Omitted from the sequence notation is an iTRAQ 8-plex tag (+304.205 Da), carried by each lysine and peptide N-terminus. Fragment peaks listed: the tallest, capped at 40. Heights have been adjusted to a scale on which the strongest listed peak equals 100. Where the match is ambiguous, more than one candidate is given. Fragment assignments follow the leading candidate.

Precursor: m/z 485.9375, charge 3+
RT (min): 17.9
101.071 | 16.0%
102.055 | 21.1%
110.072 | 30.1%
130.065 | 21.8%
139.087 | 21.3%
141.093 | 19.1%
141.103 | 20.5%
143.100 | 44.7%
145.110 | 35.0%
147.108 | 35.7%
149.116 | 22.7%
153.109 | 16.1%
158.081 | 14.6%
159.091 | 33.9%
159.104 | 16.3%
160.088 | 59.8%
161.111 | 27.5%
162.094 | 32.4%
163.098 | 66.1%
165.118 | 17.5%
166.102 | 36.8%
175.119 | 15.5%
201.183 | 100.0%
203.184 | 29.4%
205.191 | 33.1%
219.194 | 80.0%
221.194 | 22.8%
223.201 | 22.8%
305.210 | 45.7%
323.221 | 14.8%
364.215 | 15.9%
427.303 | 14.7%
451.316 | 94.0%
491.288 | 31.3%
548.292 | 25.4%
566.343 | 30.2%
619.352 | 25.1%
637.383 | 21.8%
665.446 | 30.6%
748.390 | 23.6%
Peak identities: 101.071 [imm(Q)]; 102.055 [imm(E)]; 159.091 [imm(W)]; 305.210 [cleaved tag]; 451.316 [y1]; 491.288 [b1]; 566.343 [y2]; 619.352 [b2]; 637.383 [y3]; 748.390 [b3]
What it could be:
* WQEAADK: near certain
Chemical formula: C51[13C]14H102N16[15N]2O19; Theoretical neutral mass: 1454.7979 Da; Precursor error: -5.0 ppm; Share of listed intensity explained: 27%; Neutral mass: 1454.791 Da

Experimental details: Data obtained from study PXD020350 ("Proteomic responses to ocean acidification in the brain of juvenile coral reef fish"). Source species: Acanthochromis polyacanthus. Sample conditions: material: whole brain; time: juvenile, 5 weeks old; extract: protein, tryptic peptides, SCX fractionated; mixed channels: control and elevated CO2 (short-term, long-term, inter-generational) for sensitive and tolerant parental phenotypes. Protease used: trypsin. Instrument: Q Exactive HF.